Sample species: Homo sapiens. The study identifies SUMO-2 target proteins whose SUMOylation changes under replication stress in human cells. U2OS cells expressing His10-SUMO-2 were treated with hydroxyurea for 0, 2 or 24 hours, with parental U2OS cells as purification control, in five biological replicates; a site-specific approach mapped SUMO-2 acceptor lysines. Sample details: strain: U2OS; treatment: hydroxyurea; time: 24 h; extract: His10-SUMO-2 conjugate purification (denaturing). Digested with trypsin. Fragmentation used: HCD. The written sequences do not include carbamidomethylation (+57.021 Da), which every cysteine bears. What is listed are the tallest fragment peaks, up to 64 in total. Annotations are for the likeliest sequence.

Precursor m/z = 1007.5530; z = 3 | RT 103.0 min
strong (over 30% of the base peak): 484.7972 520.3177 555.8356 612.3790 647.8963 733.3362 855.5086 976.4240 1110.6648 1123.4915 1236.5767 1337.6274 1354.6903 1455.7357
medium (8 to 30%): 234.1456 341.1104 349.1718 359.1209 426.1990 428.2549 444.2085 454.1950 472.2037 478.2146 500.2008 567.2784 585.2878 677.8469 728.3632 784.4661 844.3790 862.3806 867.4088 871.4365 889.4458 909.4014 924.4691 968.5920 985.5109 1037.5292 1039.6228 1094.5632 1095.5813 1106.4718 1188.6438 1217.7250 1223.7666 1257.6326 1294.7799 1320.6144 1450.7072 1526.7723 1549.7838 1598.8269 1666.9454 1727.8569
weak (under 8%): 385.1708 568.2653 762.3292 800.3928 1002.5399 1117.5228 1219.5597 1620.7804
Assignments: y12 at 1354.6903 | b10++ at 520.3177 | b11++ at 555.8356 | b11 at 1110.6648 | b8 at 855.5086 | b13++ at 647.8963 | y13 at 1455.7357 | b9++ at 484.7972 | b12++ at 612.3790 | y13++ at 728.3632 | y14 at 1526.7723 | b9 at 968.5920 | b10 at 1039.6228 | b8++ at 428.2549 | y10 at 1094.5632 | b17 at 1666.9454 | y8 at 924.4691 | b7 at 784.4661 | y11 at 1257.6326 | y12++ at 677.8469 | b13 at 1294.7799
Best candidate: [+43.0058]-VRTISALAIAALAEAATPYGIESFDSVLK
ID confidence: 90%
Competing matches: none found
PTMs: carbamylation on the N-terminus; Theoretical neutral mass: 3019.6230 Da; Protein: Splicing factor 3B subunit 1 (SF3B1, O75533); Species: Homo sapiens; Precursor neutral mass: 3019.637 Da; Residues whose order the peaks leave open: V1-L7, E14-A15, G20-I21, E22-K29